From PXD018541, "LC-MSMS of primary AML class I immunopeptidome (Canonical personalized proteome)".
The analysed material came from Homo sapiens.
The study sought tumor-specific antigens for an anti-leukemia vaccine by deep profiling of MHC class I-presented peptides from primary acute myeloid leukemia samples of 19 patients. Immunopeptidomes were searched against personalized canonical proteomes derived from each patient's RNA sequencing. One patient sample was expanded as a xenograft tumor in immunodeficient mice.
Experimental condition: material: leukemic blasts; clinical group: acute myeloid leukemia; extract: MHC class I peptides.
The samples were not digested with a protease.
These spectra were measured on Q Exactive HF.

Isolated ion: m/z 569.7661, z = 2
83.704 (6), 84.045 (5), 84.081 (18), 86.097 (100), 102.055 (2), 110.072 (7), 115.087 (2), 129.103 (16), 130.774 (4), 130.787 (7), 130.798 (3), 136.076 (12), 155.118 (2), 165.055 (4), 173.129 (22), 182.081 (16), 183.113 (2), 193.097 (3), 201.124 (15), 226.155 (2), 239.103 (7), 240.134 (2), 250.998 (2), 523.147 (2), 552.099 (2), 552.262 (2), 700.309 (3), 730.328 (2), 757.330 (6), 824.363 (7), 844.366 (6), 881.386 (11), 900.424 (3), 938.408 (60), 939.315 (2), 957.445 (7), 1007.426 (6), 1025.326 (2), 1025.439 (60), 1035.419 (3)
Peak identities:
  182.08 y1 +Y
  239.10 y2 +G
  824.36 y10
  881.39 y11 +G
  938.41 y12 +G
  1025.44 y13 +S
  201.12 b2 +IS
  900.42 b12
  957.45 b13 +G
  1007.43 y13-H2O
  183.11 b2-H2O
  240.13 b3-H2O
  173.13 a2
  86.10 Imm-L/I
  136.08 Imm-Y
Possible sequences:
#1 ISGGGSRGGGGGGY: 90%
Chemical formula: C45H71N17O18
Monoisotopic mass: 1137.5163 Da
Precursor error: +1.2 ppm
Observed mass: 1137.518 Da
Order not fixed by the main ion series: G5-G12